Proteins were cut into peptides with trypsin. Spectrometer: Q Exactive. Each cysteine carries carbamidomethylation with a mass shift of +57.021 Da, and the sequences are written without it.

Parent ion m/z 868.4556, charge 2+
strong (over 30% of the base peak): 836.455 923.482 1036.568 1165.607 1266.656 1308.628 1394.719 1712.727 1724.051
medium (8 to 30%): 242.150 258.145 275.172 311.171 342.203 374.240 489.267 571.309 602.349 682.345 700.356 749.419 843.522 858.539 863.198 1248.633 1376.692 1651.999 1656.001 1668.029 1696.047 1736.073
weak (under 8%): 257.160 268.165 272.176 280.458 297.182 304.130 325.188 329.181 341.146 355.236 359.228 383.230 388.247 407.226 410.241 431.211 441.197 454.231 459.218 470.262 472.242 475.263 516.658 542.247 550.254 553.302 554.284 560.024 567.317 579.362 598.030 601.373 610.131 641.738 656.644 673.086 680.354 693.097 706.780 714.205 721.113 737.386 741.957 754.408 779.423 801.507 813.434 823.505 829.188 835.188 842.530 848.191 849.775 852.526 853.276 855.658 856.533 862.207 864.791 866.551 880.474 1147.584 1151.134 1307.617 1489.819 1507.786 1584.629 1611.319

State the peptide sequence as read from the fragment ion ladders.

The precursor at m/z 868.4556 with charge 2+ has a neutral mass of 1734.897 Da.

y series (read from the C-terminus; start 19.018, water plus a proton):
y2 275.172: +256.154 = possibly K + Q
y3 374.240: +99.068 = V
y4 489.267: +115.027 = D
y5 602.349: +113.082 = L/I
y6 749.419: +147.070 = F
y7 836.455: +87.036 = S
y8 923.482: +87.027 = S
y9 1036.568: +113.086 = L/I
y10 1165.607: +129.039 = E
y11 1266.656: +101.049 = T
y12 1394.719: +128.063 = Q
y13 1507.786: +113.067 = L/I
Whole peptide (MH+) minus the last y ion: 228.12 = possibly D + L/I, or E + V

The b ladder begins at 1.007 (a proton) and is read from the N-terminus:
b? 342.203: +341.196 = a stretch of undetermined residues
b? 470.262: +128.059 = Q
b? 571.309: +101.047 = T
b? 700.356: +129.047 = E
b? 813.434: +113.078 = L/I

The steps fix [228.12 Da]LQTELSSFLDV[256.154 Da], where a mass stands for residues that they leave open. L is written for L/I.

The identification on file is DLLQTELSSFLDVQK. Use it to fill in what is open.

228.12 Da is DL, whose residues add up to 228.111.
256.154 Da is QK, whose residues add up to 256.154.
The whole peptide comes to 1734.904 Da, against 1734.897 measured.

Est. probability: 99%
Peak annotations:
int LQ 242.150
y2-18 257.160
y2-17 258.145
y2 275.172
b3 342.203
int LLQ 355.236
y3 374.240
int TELS 431.211
b4 470.262
y4-17 472.242
y4 489.267
b5-18 553.302
b5-17 554.284
b5 571.309
y5 602.349
b6-18 682.345
b6 700.356
y6 749.419
y13^2+ 754.408
b7 813.434
y7 836.455
y8 923.482
y9 1036.568
y10 1165.607
y11-18 1248.633
y11 1266.656
y12-18 1376.692
y12 1394.719
y13 1507.786